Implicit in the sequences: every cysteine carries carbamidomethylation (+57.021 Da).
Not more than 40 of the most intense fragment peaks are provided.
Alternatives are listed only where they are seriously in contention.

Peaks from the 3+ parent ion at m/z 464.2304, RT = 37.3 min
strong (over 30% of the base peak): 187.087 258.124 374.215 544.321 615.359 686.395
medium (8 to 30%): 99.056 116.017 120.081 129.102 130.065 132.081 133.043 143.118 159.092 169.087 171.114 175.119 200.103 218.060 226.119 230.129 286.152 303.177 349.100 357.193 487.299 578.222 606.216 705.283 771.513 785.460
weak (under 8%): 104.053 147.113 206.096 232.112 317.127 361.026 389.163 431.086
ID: AWMGCVAAGIAQR
Assignment confidence: 0.99
Mods: only the fixed ones; Precursor mass error: +3.5 ppm; Bond coverage: 10 of 12; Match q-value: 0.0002; Taxon: Anaerostipes caccae; Observed mass: 1389.669 Da; Order taken from the database: A1-W2, G4-C5
Ion assignments: 104.053 (imm M); 133.043 (imm C(cam)); 143.118 (internal VA-28); 159.092 (imm W); 171.114 (internal VA); 175.119 (y1); 200.103 (internal AQ); 218.060 (internal GC); 230.129 (a2); 258.124 (b2); 286.152 (y2-17); 303.177 (y2); 317.127 (internal GCV); 349.100 (internal MGC); 374.215 (y3); 389.163 (b3); 487.299 (y4); 544.321 (y5); 578.222 (a5); 606.216 (b5); 615.359 (y6); 686.395 (y7); 705.283 (b6); 785.460 (y8)

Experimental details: The study covers Anaerostipes caccae and Pseudoramibacter alactolyticus. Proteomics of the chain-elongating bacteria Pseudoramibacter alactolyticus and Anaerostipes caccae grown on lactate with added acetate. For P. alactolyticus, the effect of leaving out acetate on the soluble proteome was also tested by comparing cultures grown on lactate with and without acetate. Sample conditions: material: cells; time: mid-exponential phase. Enzyme used for proteolysis: trypsin. Acquisition details: instrument Q Exactive, fragmentation HCD.